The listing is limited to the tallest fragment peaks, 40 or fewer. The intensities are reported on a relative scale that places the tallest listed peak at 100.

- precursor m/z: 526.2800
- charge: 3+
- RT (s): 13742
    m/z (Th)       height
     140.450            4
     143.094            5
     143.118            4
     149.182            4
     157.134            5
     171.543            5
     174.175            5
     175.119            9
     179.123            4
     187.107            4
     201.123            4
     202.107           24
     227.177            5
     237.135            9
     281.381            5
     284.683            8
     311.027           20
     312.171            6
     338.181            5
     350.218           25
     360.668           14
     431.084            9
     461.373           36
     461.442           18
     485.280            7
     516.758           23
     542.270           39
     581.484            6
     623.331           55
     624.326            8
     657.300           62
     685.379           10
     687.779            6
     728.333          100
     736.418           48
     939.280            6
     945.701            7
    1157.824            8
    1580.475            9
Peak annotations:
mz,ion
175.119,y1
227.177,internal LL
237.135,b2
312.171,b5++
338.181,y2
350.218,b3
542.270,y4
623.331,b5
657.300,y5
728.333,y6
736.418,b6
Call: VHLLC[Carbamidomethyl]LLAN[Deamidated]GFYR
Posterior probability: 0.99
Other candidates: n/a
Theoretical neutral mass: 1575.8232 Da
Error: -3.2 ppm
Explained intensity: 58%
Bonds covered: 9 of 12
Protein match: DNA repair protein complementing XP-C cells (XPC, Q01831)
Position in protein: 208-220
Organism: Homo sapiens

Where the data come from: The analysed material came from Homo sapiens. The sample: strain: U2OS; material: whole cell lysate; method: SILAC (light vs heavy arginine), Q Exactive Top10 DDA. Proteins were digested with trypsin. Precursor fragmentation: HCD.